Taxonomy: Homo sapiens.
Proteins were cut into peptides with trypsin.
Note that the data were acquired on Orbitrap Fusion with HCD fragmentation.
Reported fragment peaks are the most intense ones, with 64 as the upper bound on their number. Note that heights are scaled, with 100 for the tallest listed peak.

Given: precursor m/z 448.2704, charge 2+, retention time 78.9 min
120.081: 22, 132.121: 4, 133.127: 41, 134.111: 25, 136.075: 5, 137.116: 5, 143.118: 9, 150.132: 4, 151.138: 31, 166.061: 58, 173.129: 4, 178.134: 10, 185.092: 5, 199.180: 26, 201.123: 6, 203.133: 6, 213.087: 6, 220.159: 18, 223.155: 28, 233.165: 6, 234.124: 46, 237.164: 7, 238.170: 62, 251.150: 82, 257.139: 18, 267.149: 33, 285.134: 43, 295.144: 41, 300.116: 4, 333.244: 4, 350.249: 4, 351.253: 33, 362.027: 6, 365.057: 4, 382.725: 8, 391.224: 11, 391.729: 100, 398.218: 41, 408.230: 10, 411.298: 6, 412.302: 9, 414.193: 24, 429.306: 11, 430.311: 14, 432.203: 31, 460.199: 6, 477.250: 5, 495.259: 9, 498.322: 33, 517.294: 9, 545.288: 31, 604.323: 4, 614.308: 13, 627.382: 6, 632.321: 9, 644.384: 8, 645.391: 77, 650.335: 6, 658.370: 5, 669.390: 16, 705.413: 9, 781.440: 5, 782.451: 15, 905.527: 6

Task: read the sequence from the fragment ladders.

Precursor m/z 448.2704, charge 2+, neutral mass 894.526 Da.

The y ladder begins at 19.018 (water plus a proton) and is read from the C-terminus:
y1 151.138: +132.120 = K(+4.03)
y2 238.170: +87.032 = S
y3 351.253: +113.083 = L/I
y4 498.322: +147.069 = F
y5 645.391: +147.069 = F
y6 782.451: +137.060 = H
From the last y ion to the intact peptide (MH+): 113.08 = L/I

b ladder (N-terminus first), start = proton (1.007):
b2 251.150: +250.143 = tentatively H + L/I, order unknown
b3 398.218: +147.068 = F
b4 545.288: +147.070 = F
b5 658.370: +113.082 = L/I
From the last b ion up to MH+ less water: 219.15 = a gap, not read here

Match = IHFFLSK[Label:2H(4)], mass (calc.) = 894.527 Da. The masses do not tell L from I, so that choice is not read from the ladders.

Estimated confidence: very high
Annotated peaks: y(6)++ (391.73), b(2)+ (251.15), y(5)+ (645.39), y(2)+ (238.17), internal HF (285.13), b(3)+ (398.22), internal FF (295.14), y(1)-H2O+ (133.13), y(4)+ (498.32), internal FF-CO (267.15), y(3)+ (351.25), b(4)+ (545.29), internal HFF (432.20), y(1)+ (151.14), a(2)+ (223.16), y(1)-NH3+ (134.11), imm(F) (120.08), y(2)-H2O+ (220.16), internal HF-CO (257.14), y(6)+ (782.45), internal FFL (408.23), a(4)+ (517.29), internal FFLS (495.26), y(6)-H2O++ (382.73), internal LS (201.12), y(5)-H2O+ (627.38), b(5)+ (658.37), y(3)-H2O+ (333.24), internal LS-CO (173.13)